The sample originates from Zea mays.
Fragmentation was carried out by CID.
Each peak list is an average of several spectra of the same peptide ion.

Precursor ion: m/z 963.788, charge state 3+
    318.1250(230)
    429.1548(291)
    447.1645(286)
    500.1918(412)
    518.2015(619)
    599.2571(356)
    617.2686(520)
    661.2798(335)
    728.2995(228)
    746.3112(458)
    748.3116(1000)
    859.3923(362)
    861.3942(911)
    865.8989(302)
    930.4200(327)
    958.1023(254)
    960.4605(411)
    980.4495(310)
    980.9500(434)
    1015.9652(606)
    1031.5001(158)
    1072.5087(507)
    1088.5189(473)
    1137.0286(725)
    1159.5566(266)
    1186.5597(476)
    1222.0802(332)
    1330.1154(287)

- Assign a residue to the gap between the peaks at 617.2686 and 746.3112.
  Spacing 129.0426 -> glutamate (E), residue mass 129.0426.

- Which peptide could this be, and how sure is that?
  1. TESEAVELANDTHYGLAGAVISNDQER | confident

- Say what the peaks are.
  m/z 318.13: b3
m/z 429.15: b4-H2O
m/z 447.16: b4
m/z 500.19: b5-H2O
m/z 518.20: b5
m/z 599.26: b6-H2O
m/z 617.27: b6
m/z 661.28: y5
m/z 728.30: b7-H2O
m/z 746.31: b7
m/z 748.31: y6
m/z 859.39: b8
m/z 861.39: y7
m/z 930.42: b9
m/z 958.10: p-NH3³⁺
m/z 960.46: y8
m/z 980.45: y18²⁺
m/z 980.95: y18²⁺ 13C
m/z 1015.97: y19²⁺
m/z 1031.50: y9
m/z 1072.51: y20²⁺
m/z 1088.52: y10
m/z 1137.03: y21²⁺
m/z 1159.56: y11
m/z 1186.56: y22²⁺
m/z 1222.08: y23²⁺
m/z 1330.12: y25²⁺

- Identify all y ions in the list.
  y5, y6, y7, y8, y9, y10, y11, y18, y19, y20, y21, y22, y23 and y25.

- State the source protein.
  Aminoaldehyde dehydrogenase 2 (AMADH2, C6KEM4), residues 409 to 435.

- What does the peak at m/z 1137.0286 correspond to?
  The m/z 1137.0286 peak is y21²⁺, meaning the last 21 residues (ELANDTHYGLAGAVISNDQER), charge 2+.

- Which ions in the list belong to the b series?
  b3, b4, b5, b6, b7, b8 and b9.